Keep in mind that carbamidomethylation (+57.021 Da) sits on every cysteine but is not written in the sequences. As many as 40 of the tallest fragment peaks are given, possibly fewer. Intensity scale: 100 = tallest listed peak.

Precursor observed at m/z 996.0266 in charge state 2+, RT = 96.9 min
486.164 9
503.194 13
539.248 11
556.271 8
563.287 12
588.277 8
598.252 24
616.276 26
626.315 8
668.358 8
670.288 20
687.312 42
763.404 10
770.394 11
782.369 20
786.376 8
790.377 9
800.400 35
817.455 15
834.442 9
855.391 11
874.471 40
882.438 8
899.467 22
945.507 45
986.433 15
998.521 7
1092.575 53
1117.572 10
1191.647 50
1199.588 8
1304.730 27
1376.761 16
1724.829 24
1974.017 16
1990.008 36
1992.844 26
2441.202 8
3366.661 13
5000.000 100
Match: MDAANLAIVFAPTILMDGK [fairly confident, 90%]
Monoisotopic mass: 1990.0268 Da
Precursor mass error: +6.0 ppm
Share of listed intensity explained: 50%
Cleavages seen: 8 of 18
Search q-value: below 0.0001
Order not shown by the fragments: M1-N5, P12-I14, L15-K19
Fragment annotation:
486.164 9 b5-NH3
503.194 13 b5
539.248 11 none
556.271 8 none
563.287 12 y5
588.277 8 a6
598.252 24 none
616.276 26 b6
626.315 8 none
668.358 8 none
670.288 20 b7-NH3
687.312 42 b7
763.404 10 none
770.394 11 none
782.369 20 none
786.376 8 none
790.377 9 none
800.400 35 b8
817.455 15 none
834.442 9 none
855.391 11 none
874.471 40 y8
882.438 8 b9-NH3
899.467 22 b9
945.507 45 y9
986.433 15 none
998.521 7 none
1092.575 53 y10
1117.572 10 b11
1191.647 50 y11
1199.588 8 none
1304.730 27 y12
1376.761 16 none
1724.829 24 none
1974.017 16 none
1990.008 36 none
1992.844 26 none
2441.202 8 none
3366.661 13 none
5000.000 100 none

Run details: Organism: Adineta vaga. Experimental condition: material: whole animal soluble protein extract. The peptides come from proteins digested with trypsin. The measurements were made on timsTOF Pro.